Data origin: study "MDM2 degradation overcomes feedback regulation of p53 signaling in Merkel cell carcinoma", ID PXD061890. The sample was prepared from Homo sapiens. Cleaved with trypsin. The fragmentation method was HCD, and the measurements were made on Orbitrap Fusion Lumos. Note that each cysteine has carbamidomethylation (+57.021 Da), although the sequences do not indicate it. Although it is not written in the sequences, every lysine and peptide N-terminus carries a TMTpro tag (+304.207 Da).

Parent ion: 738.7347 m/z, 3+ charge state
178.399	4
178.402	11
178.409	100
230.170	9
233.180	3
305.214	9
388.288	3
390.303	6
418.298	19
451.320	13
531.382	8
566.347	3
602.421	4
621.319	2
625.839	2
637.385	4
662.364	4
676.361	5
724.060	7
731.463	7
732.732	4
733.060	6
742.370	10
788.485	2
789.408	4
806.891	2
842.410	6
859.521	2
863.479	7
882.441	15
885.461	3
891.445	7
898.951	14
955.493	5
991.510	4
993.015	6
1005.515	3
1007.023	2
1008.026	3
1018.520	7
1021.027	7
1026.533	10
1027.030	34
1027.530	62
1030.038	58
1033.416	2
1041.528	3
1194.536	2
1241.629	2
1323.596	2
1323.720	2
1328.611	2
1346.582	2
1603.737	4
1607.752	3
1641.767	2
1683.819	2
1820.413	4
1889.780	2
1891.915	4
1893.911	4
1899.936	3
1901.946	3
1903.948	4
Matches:
* IIAEGANGPTTPEADK with a sodium ion in place of a proton (+21.982 Da); the site is not settled (90%)
Precursor neutral mass: 2213.182 Da
Ions assigned: whole tag (305.214), a1 (390.303), b1 (418.298), y1 (451.320), b2 (531.382), y2 (566.347), b3 (602.421), y9++ (621.319), y3 (637.385), b4 (731.463), parent-H2O+++ (732.732), parent-NH3+++ (733.060), y12++ (742.370), b5 (788.485), y13++ (806.891), y14++ (842.410), b6 (859.521), y5 (885.461), y15++ (898.951), y9 (1241.629), y14 (1683.819)